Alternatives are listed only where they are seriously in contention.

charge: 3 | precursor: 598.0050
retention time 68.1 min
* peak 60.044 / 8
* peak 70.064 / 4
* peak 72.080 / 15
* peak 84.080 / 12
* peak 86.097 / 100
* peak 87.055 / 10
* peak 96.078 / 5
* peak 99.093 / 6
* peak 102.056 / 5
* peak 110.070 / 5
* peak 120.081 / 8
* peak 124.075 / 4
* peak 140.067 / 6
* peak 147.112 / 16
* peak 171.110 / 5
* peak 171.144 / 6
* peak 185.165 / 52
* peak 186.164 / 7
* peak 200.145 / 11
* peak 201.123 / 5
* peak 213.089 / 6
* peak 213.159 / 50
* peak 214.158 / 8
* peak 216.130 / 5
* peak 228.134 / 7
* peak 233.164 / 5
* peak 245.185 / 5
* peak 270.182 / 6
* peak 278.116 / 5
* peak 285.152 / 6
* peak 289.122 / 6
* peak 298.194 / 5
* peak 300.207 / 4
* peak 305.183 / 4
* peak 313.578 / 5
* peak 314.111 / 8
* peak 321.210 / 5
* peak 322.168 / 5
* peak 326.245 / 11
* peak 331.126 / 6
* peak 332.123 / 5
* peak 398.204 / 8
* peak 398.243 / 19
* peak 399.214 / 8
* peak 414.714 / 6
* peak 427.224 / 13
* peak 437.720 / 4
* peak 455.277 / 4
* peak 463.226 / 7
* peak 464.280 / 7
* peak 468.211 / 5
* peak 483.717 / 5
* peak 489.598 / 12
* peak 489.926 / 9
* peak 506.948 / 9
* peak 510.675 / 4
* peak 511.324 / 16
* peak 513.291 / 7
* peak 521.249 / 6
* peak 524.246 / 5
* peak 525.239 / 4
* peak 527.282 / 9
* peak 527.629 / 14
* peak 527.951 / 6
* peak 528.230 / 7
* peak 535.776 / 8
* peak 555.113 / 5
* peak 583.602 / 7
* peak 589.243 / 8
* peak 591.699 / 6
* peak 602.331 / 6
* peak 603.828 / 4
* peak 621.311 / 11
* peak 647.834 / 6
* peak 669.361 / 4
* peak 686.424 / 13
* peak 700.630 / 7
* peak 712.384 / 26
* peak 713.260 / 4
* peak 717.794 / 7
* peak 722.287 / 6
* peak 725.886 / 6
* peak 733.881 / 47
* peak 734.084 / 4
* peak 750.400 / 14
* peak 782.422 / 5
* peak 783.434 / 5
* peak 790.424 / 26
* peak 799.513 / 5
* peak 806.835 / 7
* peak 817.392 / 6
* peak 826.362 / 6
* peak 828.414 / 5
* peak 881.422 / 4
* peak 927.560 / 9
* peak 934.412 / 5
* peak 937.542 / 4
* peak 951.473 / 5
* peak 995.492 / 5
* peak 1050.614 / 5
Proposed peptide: LVLPGELAK(carb)HAVSEGTK
Conf.: 0.40
Not ruled out: none
Peaks accounted for:
60.044,imm. S
70.064,imm. P
72.080,imm. V
84.080,imm. K-NH3
86.097,imm. L/I
102.056,imm. E
110.070,imm. H
147.112,y(1)
185.165,a(2)
213.159,b(2)
305.183,y(3)
326.245,b(3)
414.714,y(8)++
521.249,y(5)
527.282,y(15)+++
535.776,y(10)++
647.834,y(12)-H2O++
733.881,y(14)++
790.424,y(15)++
828.414,y(8)

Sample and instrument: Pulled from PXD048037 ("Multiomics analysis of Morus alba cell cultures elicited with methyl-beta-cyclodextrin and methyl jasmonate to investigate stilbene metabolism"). Taxonomy: Morus alba. Sample conditions: material: suspension culture cells; extract: total protein, phenol extraction, tryptic digest. Enzyme used for proteolysis: trypsin. The instrument was 6550 iFunnel Q-TOF LC/MS, and the fragmentation method was CID.